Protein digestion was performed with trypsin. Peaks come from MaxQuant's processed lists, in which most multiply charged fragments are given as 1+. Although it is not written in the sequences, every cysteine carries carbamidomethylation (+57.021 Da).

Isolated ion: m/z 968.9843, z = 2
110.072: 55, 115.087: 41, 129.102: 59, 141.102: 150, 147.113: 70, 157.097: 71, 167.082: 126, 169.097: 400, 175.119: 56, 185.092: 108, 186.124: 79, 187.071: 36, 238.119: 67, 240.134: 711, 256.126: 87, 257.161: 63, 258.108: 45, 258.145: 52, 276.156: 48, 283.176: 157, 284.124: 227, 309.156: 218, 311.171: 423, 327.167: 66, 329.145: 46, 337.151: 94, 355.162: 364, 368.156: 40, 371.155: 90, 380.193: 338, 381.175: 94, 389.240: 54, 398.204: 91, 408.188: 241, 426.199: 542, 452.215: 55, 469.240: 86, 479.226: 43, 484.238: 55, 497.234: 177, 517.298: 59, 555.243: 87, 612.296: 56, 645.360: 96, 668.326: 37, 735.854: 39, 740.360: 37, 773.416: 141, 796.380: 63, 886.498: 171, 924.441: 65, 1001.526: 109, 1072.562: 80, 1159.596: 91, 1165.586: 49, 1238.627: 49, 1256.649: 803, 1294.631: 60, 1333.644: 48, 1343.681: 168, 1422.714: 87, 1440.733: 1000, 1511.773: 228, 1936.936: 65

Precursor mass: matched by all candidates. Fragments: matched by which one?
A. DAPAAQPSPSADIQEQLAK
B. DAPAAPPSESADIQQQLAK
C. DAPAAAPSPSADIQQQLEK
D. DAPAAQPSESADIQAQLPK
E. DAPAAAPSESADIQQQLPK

C, which is DAPAAAPSPSADIQQQLEK.

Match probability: 0.99
Peak labels: 129.102 -> y1-H2O, 141.102 -> int(AP-CO), 147.113 -> y1, 157.097 -> int(PS-CO), 167.082 -> int(PS-H2O), 169.097 -> int(AP), 185.092 -> int(PS), 187.071 -> b2, 240.134 -> int(APA), 256.126 -> a3, 258.145 -> y2-H2O, 276.156 -> y2, 284.124 -> b3, 311.171 -> int(APAA), 327.167 -> a4, 337.151 -> b4-H2O, 355.162 -> b4, 371.155 -> int(PSAD), 389.240 -> y3, 398.204 -> a5, 408.188 -> b5-H2O, 426.199 -> b5, 469.240 -> a6, 479.226 -> b6-H2O, 484.238 -> int(PSADI), 497.234 -> b6, 517.298 -> y4, 555.243 -> int(PSPSAD), 612.296 -> int(PSADIQ), 645.360 -> y5, 773.416 -> y6, 886.498 -> y7, 1001.526 -> y8, 1072.562 -> y9, 1159.596 -> y10, 1238.627 -> y11-H2O, 1256.649 -> y11, 1343.681 -> y12, 1422.714 -> y13-H2O, 1440.733 -> y13, 1511.773 -> y14